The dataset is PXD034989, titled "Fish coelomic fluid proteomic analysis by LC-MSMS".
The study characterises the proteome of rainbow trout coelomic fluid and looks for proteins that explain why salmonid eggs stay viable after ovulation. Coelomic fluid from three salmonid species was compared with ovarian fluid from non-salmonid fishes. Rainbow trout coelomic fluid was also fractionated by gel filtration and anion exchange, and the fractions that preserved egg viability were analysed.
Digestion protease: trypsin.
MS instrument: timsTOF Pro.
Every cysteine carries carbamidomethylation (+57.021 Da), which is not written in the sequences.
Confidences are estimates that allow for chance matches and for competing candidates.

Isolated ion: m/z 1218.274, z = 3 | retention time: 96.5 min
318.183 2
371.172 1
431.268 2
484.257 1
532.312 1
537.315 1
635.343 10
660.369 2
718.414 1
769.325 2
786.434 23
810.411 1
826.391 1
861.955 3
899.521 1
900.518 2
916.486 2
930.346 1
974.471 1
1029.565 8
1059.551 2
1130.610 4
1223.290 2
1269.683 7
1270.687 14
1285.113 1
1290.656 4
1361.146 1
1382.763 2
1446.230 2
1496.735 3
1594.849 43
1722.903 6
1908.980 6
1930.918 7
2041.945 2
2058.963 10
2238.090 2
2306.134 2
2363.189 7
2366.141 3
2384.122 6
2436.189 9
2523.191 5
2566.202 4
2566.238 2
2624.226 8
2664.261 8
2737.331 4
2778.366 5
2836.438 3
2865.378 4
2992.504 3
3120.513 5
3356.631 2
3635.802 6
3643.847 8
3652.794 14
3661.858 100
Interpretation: GFLLTGAQQLTCGPDGQWQPDLPLCLPSNDIIK, 0.99
Calculated mass: 3651.8065 Da
Share of listed intensity explained: 52%
Bond coverage: 18 of 32
From protein: Complement receptor type 2 isoform X1 (si:ch73-217n20.1, A0A1S3LKC3)
Neutral mass: 3651.800 Da
Order not shown by the fragments: G1-L3, G6-A7, P14-Q17, P20-D21, P23-L24, P27-K33
Ion assignments:
786.43  y_7
899.52  y_8
1059.55  y_9
1269.68  y_11
635.34  y_11^2
1382.76  y_12
1594.85  y_14
1722.90  y_15
861.96  y_15^2
1908.98  y_16
2306.13  y_20
2363.19  y_21
2523.19  y_22
2624.23  y_23
2737.33  y_24
2865.38  y_25
318.18  b_3
431.27  b_4
532.31  b_5
660.37  b_7
916.49  b_9
1029.57  b_10
1130.61  b_11
1290.66  b_12
1930.92  b_18
2058.96  b_19
2384.12  b_22
2041.95  b_19-NH3
2366.14  b_22-H2O
3652.79  precursor
371.17  int(PLC)
484.26  int(LPLC)